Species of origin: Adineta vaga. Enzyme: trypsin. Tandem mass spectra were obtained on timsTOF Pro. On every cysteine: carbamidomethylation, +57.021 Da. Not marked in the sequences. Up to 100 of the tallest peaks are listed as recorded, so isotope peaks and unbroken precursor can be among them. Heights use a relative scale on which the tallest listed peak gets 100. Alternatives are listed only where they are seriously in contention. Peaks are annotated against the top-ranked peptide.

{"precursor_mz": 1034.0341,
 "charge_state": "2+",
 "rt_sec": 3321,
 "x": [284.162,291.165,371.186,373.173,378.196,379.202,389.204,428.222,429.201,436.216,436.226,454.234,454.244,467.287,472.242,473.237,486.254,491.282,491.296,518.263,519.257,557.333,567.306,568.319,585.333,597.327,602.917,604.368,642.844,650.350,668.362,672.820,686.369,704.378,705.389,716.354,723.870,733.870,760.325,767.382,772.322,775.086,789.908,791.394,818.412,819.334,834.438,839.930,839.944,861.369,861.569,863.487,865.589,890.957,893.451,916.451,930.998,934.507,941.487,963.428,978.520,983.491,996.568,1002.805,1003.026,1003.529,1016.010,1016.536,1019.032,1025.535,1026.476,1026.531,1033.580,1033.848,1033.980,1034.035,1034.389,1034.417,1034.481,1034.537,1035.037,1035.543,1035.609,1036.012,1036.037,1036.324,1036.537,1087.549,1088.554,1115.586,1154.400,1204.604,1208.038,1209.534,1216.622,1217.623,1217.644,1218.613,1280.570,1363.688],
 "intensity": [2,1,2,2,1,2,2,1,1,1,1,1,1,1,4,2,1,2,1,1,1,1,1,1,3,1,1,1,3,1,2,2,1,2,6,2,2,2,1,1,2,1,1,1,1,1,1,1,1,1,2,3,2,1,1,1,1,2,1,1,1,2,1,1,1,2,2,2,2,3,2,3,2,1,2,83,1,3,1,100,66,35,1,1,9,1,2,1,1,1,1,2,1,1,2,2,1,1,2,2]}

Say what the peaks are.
{"291.165": "y3", "371.186": "b4-H2O", "378.196": "y4", "389.204": "b4", "472.242": "b5-H2O", "491.282": "y5", "585.333": "b6-H2O", "604.368": "y6", "672.820": "b13-H2O²⁺", "686.369": "b7-H2O", "704.378": "b7", "723.870": "y14-H2O²⁺", "839.930": "y16²⁺", "863.487": "y9", "934.507": "b9-H2O", "978.520": "y10", "1025.535": "precursor-NH3²⁺", "1034.035": "precursor²⁺", "1115.586": "y11", "1204.604": "b11", "1216.622": "y12", "1217.623": "y12 13C", "1363.688": "y13"}

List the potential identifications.
SSITTLTFTHDSATLISGSK (confidence 0.99)

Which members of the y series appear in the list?
y3, y4, y5, y6, y9, y10, y11, y12, y13 and y16.

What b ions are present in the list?
b4, b7 and b11.